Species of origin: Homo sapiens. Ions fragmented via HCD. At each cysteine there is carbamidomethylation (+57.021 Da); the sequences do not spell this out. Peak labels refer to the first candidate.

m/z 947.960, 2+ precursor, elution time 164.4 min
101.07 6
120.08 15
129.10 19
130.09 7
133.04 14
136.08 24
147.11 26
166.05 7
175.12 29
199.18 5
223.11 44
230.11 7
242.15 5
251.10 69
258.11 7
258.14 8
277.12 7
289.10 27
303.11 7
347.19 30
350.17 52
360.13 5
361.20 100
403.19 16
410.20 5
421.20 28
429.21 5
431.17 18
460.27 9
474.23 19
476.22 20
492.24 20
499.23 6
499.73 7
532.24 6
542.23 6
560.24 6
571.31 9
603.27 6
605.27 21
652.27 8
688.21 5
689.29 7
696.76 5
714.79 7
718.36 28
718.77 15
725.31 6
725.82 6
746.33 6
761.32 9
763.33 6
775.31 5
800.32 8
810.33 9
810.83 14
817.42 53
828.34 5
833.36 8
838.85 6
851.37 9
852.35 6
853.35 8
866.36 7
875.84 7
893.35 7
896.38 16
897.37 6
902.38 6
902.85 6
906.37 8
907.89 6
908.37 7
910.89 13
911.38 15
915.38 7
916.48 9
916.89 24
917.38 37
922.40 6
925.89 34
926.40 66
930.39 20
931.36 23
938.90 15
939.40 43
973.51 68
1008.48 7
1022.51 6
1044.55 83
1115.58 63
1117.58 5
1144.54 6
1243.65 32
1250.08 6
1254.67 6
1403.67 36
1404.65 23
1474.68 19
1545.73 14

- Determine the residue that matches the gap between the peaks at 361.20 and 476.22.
  Observed 115.02, residue mass 115.03, matched to aspartate (D).

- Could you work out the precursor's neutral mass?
  Neutral mass = 2 × (m/z − 1.00728) = 1893.905 Da.

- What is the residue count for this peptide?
  Peptide length = 17 residues.

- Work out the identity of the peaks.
  101.07: immonium Q | 133.04: immonium C(cam) | 136.08: immonium Y | 175.12: y1 | 223.11: a2 | 242.15: VAA internal | 251.10: b2 | 289.10: CQ internal | 303.11: AAC internal | 350.17: b3 | 360.13: ACQ internal | 361.20: y2 | 403.19: b4-H2O | 421.20: b4 | 431.17: AACQ internal | 474.23: b5-H2O | 476.22: y3 | 492.24: b5 | 605.27: y4 | 652.27: b6 | 718.36: y5 | 817.42: y6 | 833.36: b8-H2O | 851.37: b8 | 916.48: y7 | 922.40: b9 | 973.51: y8 | 1044.55: y9 | 1115.58: y10 | 1243.65: y11 | 1403.67: y12 | 1545.73: y14

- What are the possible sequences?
  SYVAACQAAGVVIEDWR
ID confidence: 99%
Next best: n/a

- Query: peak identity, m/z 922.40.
  m/z 922.40 corresponds to b9, i.e. the first 9 residues (SYVAACQAA), charge 1+.

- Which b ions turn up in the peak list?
  b2, b3, b4, b5, b6, b8 and b9.

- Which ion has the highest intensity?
  m/z 361.20 is y2: the last 2 residues (WR), charge 1+.